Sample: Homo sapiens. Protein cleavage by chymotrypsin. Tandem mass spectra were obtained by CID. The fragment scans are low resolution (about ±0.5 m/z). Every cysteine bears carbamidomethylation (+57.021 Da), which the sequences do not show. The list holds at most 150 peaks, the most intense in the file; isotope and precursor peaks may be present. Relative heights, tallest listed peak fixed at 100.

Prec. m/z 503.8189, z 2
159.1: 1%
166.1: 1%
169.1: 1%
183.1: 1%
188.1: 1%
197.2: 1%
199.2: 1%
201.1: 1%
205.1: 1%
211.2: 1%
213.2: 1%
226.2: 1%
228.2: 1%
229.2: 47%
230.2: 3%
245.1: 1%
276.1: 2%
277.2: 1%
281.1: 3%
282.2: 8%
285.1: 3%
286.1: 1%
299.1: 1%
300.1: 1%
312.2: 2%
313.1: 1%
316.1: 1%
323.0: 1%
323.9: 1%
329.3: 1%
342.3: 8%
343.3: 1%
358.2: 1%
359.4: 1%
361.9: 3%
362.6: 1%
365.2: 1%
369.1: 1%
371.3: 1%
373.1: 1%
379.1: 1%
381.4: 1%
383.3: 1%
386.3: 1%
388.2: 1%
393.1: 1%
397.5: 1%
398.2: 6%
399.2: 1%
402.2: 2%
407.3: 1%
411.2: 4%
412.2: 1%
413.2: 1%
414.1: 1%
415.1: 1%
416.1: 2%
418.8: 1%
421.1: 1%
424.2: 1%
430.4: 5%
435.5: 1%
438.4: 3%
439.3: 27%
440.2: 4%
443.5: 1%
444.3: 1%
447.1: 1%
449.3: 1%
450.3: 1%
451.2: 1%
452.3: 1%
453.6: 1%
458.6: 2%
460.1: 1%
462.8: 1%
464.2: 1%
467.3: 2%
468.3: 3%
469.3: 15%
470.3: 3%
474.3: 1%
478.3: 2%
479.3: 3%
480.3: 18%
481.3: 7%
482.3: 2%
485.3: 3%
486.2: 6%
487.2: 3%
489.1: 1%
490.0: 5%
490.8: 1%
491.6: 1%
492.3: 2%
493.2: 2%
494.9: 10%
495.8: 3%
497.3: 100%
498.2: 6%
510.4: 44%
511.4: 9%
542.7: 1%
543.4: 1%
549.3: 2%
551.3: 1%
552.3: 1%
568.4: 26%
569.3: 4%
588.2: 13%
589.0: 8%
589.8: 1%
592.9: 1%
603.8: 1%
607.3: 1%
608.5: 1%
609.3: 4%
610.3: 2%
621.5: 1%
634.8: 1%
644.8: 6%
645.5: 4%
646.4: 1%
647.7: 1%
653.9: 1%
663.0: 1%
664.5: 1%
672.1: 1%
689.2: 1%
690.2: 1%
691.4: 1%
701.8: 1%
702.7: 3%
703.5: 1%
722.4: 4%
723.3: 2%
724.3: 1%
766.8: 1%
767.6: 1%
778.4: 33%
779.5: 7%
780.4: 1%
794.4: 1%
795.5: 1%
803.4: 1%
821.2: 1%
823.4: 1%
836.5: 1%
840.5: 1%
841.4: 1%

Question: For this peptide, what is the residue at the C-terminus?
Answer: Leucine or isoleucine, i.e. L/I.

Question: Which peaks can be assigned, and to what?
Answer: 229.2: y2+, 342.3: y3+, 439.3: y4+, 510.4: y5+, 285.1: b3+, 398.2: b4+, 497.3: b5+, 568.4: b6+, 778.4: b8+, 492.3: y5-H2O+, 479.3: b5-H2O+, 480.3: b5-NH3+, 469.3: a5+, 494.9: precursor-H2O++, 399.2: b4+ 13C, 440.2: y4+ 13C, 481.3: b5-NH3+ 13C, 498.2: b5+ 13C, 511.4: y5+ 13C, 569.3: b6+ 13C, 779.5: b8+ 13C

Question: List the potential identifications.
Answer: VGQLVAPLPL 0.99

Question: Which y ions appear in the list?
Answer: y2, y3, y4 and y5.

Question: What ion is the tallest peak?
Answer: The peak at m/z 497.3 comes from b5+, that is, the first 5 residues (VGQLV), charge 1+.

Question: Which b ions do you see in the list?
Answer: b3, b4, b5, b6 and b8.